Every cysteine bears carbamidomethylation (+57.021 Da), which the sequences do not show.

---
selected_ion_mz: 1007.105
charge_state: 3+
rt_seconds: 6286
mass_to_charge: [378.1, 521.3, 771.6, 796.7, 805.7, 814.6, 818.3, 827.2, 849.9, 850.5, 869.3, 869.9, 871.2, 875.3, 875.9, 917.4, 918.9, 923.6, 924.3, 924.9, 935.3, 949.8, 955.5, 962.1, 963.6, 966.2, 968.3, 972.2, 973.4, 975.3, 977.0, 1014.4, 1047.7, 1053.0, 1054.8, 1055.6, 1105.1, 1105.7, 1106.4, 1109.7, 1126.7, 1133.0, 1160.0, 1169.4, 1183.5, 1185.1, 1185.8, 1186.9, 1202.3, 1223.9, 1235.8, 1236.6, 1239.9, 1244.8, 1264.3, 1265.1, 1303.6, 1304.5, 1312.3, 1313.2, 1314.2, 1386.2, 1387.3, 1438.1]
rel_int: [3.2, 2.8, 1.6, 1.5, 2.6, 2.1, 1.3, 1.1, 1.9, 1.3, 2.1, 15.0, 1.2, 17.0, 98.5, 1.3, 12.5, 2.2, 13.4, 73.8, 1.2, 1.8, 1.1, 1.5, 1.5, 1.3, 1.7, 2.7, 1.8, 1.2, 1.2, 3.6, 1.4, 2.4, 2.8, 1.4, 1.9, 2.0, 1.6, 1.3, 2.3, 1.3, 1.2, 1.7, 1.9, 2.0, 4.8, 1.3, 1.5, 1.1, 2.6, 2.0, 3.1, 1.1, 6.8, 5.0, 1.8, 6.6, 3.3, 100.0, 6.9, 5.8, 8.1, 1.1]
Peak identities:
378.1 → b3-H2O
521.3 → y4
814.6 → y13²⁺
875.3 → y22³⁺
923.6 → y15²⁺
924.3 → y23³⁺
1014.4 → y8
1054.8 → y17²⁺
1185.1 → y19²⁺
1235.8 → y20²⁺
1264.3 → y21²⁺
1386.2 → y23²⁺
Putative IDs:
- FTFPGTCTYVFASHCNDSYQDFNIK (prob. 0.90)
Modified residues: only the fixed ones
Chemical formula: C136H187N33O42S2
Calculated monoisotopic mass: 3018.2953 Da
Backbone bonds with an ion: 10 of 24
Neutral mass: 3018.293 Da

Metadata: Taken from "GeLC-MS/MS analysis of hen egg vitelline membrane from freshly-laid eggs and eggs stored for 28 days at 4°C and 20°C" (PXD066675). The sample derives from Gallus gallus. The study asks how the proteome of the hen egg vitelline membrane changes during 28 days of egg storage at 4 °C and at 20 °C. Membranes from freshly laid eggs and from stored eggs were pooled (six pools of four eggs per condition) and analysed by label-free GeLC-MS/MS in technical triplicate. Conditions of this sample: strain: Lohmann Tradition laying hens; material: egg vitelline membrane; time: 0 days (freshly laid); treatment: none (freshly laid). Protease used: trypsin. The peptides were measured on LTQ Orbitrap Velos. Low-resolution MS/MS; allow 0.5 m/z on fragment masses.